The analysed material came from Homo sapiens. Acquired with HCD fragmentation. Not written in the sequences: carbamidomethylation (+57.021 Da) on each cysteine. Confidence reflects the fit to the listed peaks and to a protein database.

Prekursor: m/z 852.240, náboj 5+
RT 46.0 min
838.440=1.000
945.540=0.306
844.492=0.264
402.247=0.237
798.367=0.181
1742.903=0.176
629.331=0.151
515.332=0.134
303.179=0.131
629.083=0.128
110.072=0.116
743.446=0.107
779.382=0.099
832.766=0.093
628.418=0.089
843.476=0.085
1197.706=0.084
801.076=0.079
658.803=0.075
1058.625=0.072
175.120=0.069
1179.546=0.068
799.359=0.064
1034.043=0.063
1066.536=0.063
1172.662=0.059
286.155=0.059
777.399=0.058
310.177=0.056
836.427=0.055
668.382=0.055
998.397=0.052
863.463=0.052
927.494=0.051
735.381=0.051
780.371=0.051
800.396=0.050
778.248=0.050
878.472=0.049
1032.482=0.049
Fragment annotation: 175.120 (y_1 +R) | 303.179 (y_2 +Q) | 402.247 (y_3 +V) | 515.332 (y_4 +I) | 628.418 (y_5 +L) | 743.446 (y_6 +D) | 844.492 (y_7 +T) | 945.540 (y_8 +T) | 1058.625 (y_9 +L) | 1172.662 (y_10 +N) | 286.155 (y_2-NH3) | 1742.903 (y_16-NH3) | 836.427 (b_8-H2O)
Likeliest peptide: IIPDRDGSDPYQEPKRRGIFRQIDSGSNLTTDLIVQR as its M+1 isotope
Reliability: 0.40
Runners-up: IIPDRDGSDPYQEPKRRGIFRQ[+0.9840]IDSGSNLTTDLIVQR [0.20]; IIPDRDGSDPYQ[+0.9840]EPKRRGIFRQIDSGSNLTTDLIVQR [0.15]; IIPDRDGSDPYQEPKRRGIFRQIDSGSN[+0.9840]LTTDLIVQR [0.10]
Organism: Homo sapiens